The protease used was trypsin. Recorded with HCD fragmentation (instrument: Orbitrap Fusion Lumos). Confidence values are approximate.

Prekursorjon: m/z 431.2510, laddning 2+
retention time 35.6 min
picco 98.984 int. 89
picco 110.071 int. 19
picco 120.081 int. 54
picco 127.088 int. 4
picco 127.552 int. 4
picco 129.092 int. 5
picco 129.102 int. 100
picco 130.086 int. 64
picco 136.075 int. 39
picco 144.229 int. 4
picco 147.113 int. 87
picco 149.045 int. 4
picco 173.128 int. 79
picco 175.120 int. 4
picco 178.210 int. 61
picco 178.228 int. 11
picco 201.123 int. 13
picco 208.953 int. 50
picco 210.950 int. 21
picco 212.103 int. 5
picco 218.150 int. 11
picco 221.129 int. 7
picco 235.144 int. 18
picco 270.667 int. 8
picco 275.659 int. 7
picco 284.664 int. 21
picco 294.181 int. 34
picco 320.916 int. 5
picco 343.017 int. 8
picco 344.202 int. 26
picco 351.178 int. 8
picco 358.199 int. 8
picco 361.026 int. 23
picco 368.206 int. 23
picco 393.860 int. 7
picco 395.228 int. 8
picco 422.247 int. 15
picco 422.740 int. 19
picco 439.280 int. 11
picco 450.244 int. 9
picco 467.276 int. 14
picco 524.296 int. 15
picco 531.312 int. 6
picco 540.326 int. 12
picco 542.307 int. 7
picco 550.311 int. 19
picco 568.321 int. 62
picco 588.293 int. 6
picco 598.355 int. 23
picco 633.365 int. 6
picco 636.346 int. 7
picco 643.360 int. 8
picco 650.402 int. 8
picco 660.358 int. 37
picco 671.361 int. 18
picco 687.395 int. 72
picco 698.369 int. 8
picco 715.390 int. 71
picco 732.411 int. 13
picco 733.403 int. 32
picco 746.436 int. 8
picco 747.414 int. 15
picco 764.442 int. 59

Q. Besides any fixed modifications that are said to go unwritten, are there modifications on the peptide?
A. No reportable modification.

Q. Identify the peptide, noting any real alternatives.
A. PNRVTFK - 99%

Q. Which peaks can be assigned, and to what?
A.
147.113 → y1
294.181 → y2
395.228 → y3
650.402 → y5
764.442 → y6
212.103 → b2
368.206 → b3
467.276 → b4
568.321 → b5
284.664 → b5²⁺
715.390 → b6
358.199 → b6²⁺
129.102 → y1-H2O
130.086 → y1-NH3
633.365 → y5-NH3
746.436 → y6-H2O
747.414 → y6-NH3
351.178 → b3-NH3
450.244 → b4-NH3
550.311 → b5-H2O
275.659 → b5-H2O²⁺
698.369 → b6-NH3
439.280 → a4
540.326 → a5
687.395 → a6
422.247 → parent-H2O²⁺
422.740 → parent-NH3²⁺
173.128 → VT-CO internal
201.123 → VT internal
120.081 → immonium F

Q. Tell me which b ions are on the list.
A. b2, b3, b4, b5 and b6.

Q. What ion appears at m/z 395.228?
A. You are looking at y3 at m/z 395.228, which corresponds to the last 3 residues (TFK), charge 1+.

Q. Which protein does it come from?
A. Antithrombin-III (SERPINC1, A0N066), residues 429 to 435; the same sequence is also encoded elsewhere (other genes: 1).